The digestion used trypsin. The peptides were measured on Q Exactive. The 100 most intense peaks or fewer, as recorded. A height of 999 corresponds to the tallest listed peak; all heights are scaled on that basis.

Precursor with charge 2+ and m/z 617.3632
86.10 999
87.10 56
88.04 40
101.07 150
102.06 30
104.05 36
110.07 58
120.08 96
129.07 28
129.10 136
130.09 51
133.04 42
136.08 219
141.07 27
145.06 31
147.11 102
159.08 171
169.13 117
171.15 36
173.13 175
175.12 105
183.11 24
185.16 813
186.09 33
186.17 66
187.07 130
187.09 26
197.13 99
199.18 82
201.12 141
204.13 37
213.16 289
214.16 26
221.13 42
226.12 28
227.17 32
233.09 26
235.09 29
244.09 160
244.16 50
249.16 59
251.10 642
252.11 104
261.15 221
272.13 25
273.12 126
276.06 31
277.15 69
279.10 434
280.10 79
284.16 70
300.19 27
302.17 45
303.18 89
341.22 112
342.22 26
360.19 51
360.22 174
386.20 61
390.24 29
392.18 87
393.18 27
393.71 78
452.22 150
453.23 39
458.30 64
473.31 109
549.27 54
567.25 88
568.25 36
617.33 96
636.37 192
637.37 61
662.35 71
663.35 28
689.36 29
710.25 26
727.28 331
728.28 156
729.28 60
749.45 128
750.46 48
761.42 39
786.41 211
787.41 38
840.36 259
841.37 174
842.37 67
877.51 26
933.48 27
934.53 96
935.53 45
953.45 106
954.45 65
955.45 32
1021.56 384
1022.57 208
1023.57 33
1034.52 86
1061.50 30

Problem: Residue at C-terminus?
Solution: Lysine, K.

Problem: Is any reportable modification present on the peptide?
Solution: No.

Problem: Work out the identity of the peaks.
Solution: 86.10: imm L/I; 87.10: imm L/I iso1; 101.07: imm Q; 129.10: y1-H2O; 130.09: y1-NH3; 136.08: imm Y; 147.11: y1; 185.16: a2; 186.17: a2 iso1; 204.13: y2; 213.16: b2; 214.16: b2 iso1; 261.15: y3; 273.12: internal-SGQ; 300.19: b3; 360.22: y4; 386.20: internal-LSGQ; 390.24: internal-IYL; 473.31: y5; 636.37: y6; 637.37: y6 iso1; 749.45: y7; 750.46: y7 iso1; 761.42: b7; 877.51: y8; 934.53: y9; 935.53: y9 iso1; 1021.56: y10; 1022.57: y10 iso1; 1023.57: y10 iso2

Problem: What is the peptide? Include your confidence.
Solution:
1) VLSGQIYLVGGK (prob. 99%)

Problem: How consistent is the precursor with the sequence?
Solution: Using the theoretical m/z of 617.3637, one obtains an error of -0.8 ppm.

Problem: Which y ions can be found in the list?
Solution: y1, y2, y3, y4, y5, y6, y7, y8, y9 and y10.